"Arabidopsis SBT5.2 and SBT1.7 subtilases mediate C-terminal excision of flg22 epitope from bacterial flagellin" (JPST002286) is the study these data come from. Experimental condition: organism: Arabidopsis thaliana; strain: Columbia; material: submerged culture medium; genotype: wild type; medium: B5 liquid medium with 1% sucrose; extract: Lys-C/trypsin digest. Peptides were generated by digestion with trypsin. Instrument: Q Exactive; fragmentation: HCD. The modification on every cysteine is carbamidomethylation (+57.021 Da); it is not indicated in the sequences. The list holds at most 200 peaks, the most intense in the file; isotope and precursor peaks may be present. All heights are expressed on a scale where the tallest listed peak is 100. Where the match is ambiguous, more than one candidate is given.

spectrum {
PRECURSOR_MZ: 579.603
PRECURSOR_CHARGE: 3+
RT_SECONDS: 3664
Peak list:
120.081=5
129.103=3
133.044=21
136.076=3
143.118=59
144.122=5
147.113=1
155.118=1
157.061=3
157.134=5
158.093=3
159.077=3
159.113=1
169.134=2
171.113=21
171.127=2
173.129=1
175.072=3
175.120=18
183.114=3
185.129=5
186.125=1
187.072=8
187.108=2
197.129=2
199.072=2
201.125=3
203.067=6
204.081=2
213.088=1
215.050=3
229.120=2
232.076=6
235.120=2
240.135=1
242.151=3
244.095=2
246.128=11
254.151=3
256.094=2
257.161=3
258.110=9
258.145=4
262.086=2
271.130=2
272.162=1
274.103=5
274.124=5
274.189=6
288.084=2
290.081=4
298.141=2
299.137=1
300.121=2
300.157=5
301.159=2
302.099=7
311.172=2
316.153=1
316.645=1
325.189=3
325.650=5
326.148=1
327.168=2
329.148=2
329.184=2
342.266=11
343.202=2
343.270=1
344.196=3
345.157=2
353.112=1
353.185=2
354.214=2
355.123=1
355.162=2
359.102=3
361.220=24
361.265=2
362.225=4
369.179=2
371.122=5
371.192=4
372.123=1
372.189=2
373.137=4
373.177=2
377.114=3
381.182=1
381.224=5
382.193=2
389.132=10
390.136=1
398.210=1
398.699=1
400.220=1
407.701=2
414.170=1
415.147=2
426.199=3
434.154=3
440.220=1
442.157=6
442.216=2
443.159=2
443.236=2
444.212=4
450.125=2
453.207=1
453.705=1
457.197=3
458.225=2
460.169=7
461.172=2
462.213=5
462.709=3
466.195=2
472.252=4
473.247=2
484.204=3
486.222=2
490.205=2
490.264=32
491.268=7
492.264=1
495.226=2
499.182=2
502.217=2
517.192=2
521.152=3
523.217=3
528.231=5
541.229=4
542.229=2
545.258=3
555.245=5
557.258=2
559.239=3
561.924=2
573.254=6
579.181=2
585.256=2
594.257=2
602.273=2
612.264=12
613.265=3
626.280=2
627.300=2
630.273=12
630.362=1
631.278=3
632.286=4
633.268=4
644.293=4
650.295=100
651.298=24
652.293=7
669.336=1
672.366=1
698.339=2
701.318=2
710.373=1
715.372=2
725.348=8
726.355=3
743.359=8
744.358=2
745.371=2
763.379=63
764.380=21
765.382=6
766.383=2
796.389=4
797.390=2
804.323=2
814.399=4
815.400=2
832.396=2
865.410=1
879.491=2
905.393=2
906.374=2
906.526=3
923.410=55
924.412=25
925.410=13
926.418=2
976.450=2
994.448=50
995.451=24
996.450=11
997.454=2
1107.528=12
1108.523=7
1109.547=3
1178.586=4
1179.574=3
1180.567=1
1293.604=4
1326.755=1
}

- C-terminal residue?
  Arginine (R)

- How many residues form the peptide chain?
  The peptide has 16 residues.

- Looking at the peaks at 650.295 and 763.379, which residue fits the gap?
  Gap 113.084: leucine or isoleucine (L/I), residue mass 113.084.

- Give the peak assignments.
  175.120: y1 +R | 274.189: y2 +V | 361.220: y3 +S | 490.264: y4 +E | 650.295: y5 +C | 325.650: y5²⁺ | 763.379: y6 +L | 382.193: y6²⁺ | 923.410: y7 +C | 462.213: y7²⁺ | 994.448: y8 +A | 1107.528: y9 +L | 1293.604: y11 +DA | 171.113: b2 +GL | 258.145: b3 +S | 373.177: b4 +D | 444.212: b5 +A | 559.239: b6 +D | 630.273: b7 +A | 743.359: b8 +L | 814.399: b9 +A | 158.093: y1-NH3 | 257.161: y2-NH3 | 344.196: y3-NH3 | 472.252: y4-H2O | 632.286: y5-H2O | 633.268: y5-NH3 | 316.645: y5-H2O²⁺ | 745.371: y6-H2O | 905.393: y7-H2O | 453.207: y7-H2O²⁺ | 240.135: b3-H2O | 355.162: b4-H2O | 426.199: b5-H2O | 541.229: b6-H2O | 612.264: b7-H2O | 725.348: b8-H2O | 796.389: b9-H2O | 143.118: a2 | 157.134: internal AL-CO | 159.077: internal DA-CO | 159.113: internal SV-CO | 173.129: internal LS-CO | 175.072: internal SD-CO | 183.114: internal LS-H2O | 185.129: internal AL | 187.072: internal DA | 187.108: internal SV | 201.125: internal LS | 203.067: internal SD | 204.081: internal AC-CO | 232.076: internal AC | 246.128: internal CL-CO | 256.094: internal SDA-H2O | 258.110: internal ADA | 262.086: internal CE-CO | 274.103: internal SDA | 274.124: internal CL | 290.081: internal CE | 298.141: internal LSD-H2O | 300.157: internal DAL | 302.099: internal DAD | 316.153: internal LSD | 345.157: internal LAC | 359.102: internal CES-H2O | 371.192: internal ADAL | 373.137: internal DADA | 377.114: internal CES | 389.132: internal SDAD | 434.154: internal CLC | 133.044: imm(C(cam)) | 144.122: a2+i | 301.159: internal DAL+i | 362.225: y3+i | 390.136: internal SDAD+i | 453.705: y7-H2O²⁺+i | 491.268: y4+i | 542.229: b6-H2O+i | 613.265: b7-H2O+i | 631.278: b7+i | 651.298: y5+i | 726.355: b8-H2O+i | 744.358: b8+i | 764.380: y6+i | 765.382: y6+2i | 766.383: y6+3i | 797.390: b9-H2O+i | 815.400: b9+i | 924.412: y7+i | 925.410: y7+2i | 926.418: y7+3i | 995.451: y8+i | 996.450: y8+2i | 997.454: y8+3i | 1108.523: y9+i

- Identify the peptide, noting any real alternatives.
  GLSDADALACLCESVR (prob. 99%)

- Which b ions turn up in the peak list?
  b2, b3, b4, b5, b6, b7, b8 and b9.